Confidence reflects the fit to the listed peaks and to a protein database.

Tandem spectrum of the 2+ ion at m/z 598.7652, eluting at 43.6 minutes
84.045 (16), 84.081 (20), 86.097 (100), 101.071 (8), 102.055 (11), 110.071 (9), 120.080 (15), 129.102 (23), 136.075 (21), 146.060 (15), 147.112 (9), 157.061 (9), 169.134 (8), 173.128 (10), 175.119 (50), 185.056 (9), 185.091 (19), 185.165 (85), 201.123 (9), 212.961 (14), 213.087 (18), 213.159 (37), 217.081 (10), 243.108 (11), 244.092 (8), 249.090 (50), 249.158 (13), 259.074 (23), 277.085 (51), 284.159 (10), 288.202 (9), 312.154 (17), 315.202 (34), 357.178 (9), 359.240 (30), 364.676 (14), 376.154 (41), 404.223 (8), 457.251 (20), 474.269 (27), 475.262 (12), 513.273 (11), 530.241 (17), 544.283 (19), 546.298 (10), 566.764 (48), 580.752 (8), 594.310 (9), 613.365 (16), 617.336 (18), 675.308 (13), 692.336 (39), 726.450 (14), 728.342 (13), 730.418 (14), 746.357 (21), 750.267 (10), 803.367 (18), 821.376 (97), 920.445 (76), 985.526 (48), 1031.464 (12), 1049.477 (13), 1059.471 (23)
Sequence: M(+15.99)EVEW(+31.99)DALR (prob. 90%)
Modifications: oxidation on M1 and dioxidation on W5
Elemental formula: C50H77N13O19S
Theoretical neutral mass: 1195.5179 Da
Mass error: -1.7 ppm
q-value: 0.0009
Measured neutral mass: 1195.516 Da
Ions assigned:
mz,ion
84.045,imm E-H2O
86.097,imm L/I
102.055,imm E
175.119,y1+
213.087,b2-CH4SO+
249.090,a2+
259.074,b2-H2O+
277.085,b2+
288.202,y2+
312.154,b3-CH4SO+
359.240,y3+
376.154,b3+
474.269,y4+
566.764,parent-CH4SO++
675.308,y5-NH3+
692.336,y5+
803.367,y6-H2O+
821.376,y6+
920.445,y7+

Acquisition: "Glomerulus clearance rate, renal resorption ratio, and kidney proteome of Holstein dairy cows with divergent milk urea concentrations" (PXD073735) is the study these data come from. This sample is of Bos taurus origin. Conditions of this sample: strain: German Holstein; material: kidney cortex and medulla; medium: total mixed ration, 15% crude protein. Cleaved with trypsin. Instrument used: Q Exactive HF.